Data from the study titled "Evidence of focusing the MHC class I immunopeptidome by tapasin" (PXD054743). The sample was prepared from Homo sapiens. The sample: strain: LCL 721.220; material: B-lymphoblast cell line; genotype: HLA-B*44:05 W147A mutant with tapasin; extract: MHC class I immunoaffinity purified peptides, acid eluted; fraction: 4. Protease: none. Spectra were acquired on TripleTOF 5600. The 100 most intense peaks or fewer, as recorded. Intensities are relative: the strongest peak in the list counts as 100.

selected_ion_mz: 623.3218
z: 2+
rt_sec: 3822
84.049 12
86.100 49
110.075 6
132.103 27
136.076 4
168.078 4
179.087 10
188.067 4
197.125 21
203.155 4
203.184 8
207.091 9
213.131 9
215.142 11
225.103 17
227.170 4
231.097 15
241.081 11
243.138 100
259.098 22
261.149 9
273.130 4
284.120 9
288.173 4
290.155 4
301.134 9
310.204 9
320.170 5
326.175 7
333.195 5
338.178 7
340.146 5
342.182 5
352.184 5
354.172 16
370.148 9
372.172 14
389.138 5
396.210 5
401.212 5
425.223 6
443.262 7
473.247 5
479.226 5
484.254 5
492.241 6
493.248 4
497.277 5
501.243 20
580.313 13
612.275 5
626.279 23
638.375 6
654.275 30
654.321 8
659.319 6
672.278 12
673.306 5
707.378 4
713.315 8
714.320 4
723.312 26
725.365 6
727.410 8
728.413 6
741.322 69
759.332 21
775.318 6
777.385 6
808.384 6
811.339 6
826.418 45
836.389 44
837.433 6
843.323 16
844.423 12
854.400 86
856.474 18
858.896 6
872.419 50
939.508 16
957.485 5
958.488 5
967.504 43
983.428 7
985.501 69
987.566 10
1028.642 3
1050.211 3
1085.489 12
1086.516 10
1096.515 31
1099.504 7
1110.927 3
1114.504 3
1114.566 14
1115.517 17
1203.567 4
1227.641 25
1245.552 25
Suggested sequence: EELYHSLLEL
How sure: very strong, 99%
Chemical formula: C57H88N12O19 | Precursor mass error: +0.1 ppm | Share of listed intensity explained: 52% | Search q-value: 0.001 | From protein: Spectrin alpha chain, non-erythrocytic 1 (SPTAN1, Q13813) | Protein positions: 1070-1079 | Neutral mass: 1244.629 Da | Residues the ladder does not order: Y4-H5
Labelled peaks: [(132.103, "y1 +L"), (261.149, "y2 +E"), (987.566, "y8"), (259.098, "b2 +EE"), (372.172, "b3 +L"), (672.278, "b5 +YH"), (759.332, "b6 +S"), (872.419, "b7 +L"), (985.501, "b8 +L"), (1114.566, "b9 +E"), (243.138, "y2-H2O"), (856.474, "y7-H2O"), (241.081, "b2-H2O"), (354.172, "b3-H2O"), (654.275, "b5-H2O"), (741.322, "b6-H2O"), (854.400, "b7-H2O"), (967.504, "b8-H2O"), (484.254, "b8-H2O^2+"), (1096.515, "b9-H2O"), (231.097, "a2"), (844.423, "a7"), (207.091, "internal HS-H2O"), (225.103, "internal HS"), (301.134, "internal YH"), (501.243, "internal LYHS"), (110.075, "imm H"), (136.076, "imm Y")]